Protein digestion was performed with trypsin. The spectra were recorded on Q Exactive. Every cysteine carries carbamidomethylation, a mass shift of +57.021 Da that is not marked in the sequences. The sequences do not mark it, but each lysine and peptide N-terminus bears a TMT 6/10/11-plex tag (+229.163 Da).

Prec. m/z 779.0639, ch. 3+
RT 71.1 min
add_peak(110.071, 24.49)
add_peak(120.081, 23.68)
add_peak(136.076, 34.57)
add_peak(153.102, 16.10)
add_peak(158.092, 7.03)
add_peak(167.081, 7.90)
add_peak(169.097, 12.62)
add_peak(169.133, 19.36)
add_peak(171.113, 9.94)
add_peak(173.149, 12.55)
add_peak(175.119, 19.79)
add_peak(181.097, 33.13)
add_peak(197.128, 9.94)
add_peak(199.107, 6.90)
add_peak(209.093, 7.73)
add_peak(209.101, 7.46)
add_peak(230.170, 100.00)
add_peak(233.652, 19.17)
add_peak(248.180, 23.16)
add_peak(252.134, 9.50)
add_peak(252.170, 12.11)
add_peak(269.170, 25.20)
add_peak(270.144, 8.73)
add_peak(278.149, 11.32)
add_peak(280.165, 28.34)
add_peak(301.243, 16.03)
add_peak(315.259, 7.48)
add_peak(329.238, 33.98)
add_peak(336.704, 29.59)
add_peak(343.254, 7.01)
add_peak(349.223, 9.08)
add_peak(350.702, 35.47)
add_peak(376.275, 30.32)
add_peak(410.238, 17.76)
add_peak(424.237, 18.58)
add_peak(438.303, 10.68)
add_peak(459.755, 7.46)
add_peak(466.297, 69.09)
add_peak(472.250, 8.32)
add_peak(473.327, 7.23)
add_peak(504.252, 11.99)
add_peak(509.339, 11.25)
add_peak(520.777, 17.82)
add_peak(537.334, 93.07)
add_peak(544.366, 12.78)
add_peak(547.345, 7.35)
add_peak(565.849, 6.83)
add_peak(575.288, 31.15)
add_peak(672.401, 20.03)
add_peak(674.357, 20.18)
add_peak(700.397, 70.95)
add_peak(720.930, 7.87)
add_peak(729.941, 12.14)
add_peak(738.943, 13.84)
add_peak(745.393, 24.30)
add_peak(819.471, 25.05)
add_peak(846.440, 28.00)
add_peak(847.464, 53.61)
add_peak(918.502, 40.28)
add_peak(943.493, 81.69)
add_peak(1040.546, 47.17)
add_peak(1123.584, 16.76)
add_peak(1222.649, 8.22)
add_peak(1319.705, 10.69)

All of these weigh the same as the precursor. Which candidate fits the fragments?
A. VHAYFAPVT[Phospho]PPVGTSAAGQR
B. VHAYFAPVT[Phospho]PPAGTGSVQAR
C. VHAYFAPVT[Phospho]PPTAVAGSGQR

VHAYFAPVT[Phospho]PPTAVAGSGQR, labeled C. Matched b and y ions per candidate: 17 for A, 17 for B and 21 for C.

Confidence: very high
Peak annotations:
m/z 175.119: y1+
m/z 504.252: y5+
m/z 575.288: y6+
m/z 674.357: y7+
m/z 745.393: y8+
m/z 846.440: y9+
m/z 943.493: y10+
m/z 472.250: y10++
m/z 1040.546: y11+
m/z 520.777: y11++
m/z 329.238: b1+
m/z 466.297: b2+
m/z 233.652: b2++
m/z 537.334: b3+
m/z 269.170: b3++
m/z 700.397: b4+
m/z 350.702: b4++
m/z 847.464: b5+
m/z 424.237: b5++
m/z 918.502: b6+
m/z 459.755: b6++
m/z 158.092: y1-NH3+
m/z 1123.584: y12-H3PO4+
m/z 1222.649: y13-H3PO4+
m/z 1319.705: y14-H3PO4+
m/z 301.243: a1+
m/z 438.303: a2+
m/z 509.339: a3+
m/z 672.401: a4+
m/z 819.471: a5+
m/z 169.097: internal-AP
m/z 169.133: internal-PV-CO
m/z 171.113: internal-AV
m/z 181.097: internal-PT-H2O
m/z 197.128: internal-PV
m/z 199.107: internal-PT
m/z 209.101: internal-HA
m/z 252.134: internal-PTA-H2O
m/z 270.144: internal-PTA
m/z 110.071: imm H
m/z 120.081: imm F
m/z 136.076: imm Y
m/z 230.170: cleaved tag